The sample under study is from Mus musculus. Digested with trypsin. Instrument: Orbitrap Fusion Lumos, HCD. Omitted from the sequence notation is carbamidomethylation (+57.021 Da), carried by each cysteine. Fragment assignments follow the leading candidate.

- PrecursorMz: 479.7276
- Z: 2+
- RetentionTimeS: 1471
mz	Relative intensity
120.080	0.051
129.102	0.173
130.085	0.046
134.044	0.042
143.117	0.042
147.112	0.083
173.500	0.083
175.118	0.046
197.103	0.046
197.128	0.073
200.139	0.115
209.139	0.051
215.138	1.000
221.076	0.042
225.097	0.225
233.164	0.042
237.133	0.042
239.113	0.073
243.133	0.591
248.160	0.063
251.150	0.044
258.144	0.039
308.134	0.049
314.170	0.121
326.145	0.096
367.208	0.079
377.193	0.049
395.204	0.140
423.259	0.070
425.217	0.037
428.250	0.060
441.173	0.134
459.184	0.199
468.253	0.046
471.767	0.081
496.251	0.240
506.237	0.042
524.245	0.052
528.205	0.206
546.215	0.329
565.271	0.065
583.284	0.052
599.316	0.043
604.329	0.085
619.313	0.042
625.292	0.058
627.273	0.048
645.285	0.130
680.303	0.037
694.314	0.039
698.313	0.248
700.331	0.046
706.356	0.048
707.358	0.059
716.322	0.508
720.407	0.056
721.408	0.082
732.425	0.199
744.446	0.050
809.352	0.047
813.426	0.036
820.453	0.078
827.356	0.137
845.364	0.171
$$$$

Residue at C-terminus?
D, aspartate.

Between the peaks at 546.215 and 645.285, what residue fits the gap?
Observed difference: 99.070. Matching residue: valine (V). Residue mass: 99.068.

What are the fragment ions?
134.04 y1
221.08 y2
459.18 y4
546.22 y5
645.29 y6
716.32 y7
845.36 y8
243.13 b2
314.17 b3
441.17 y4-H2O
528.21 y5-H2O
627.27 y6-H2O
698.31 y7-H2O
827.36 y8-H2O
619.31 b6-H2O
215.14 a2
197.10 SH-CO internal
225.10 SH internal
239.11 HT internal
258.14 AVS internal
308.13 SHT-H2O internal
326.15 SHT internal
395.20 AVSH internal
425.22 VSHT internal

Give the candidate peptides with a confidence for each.
LEAVSHTSD
Confidence: almost certain

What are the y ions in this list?
y1, y2, y4, y5, y6, y7 and y8.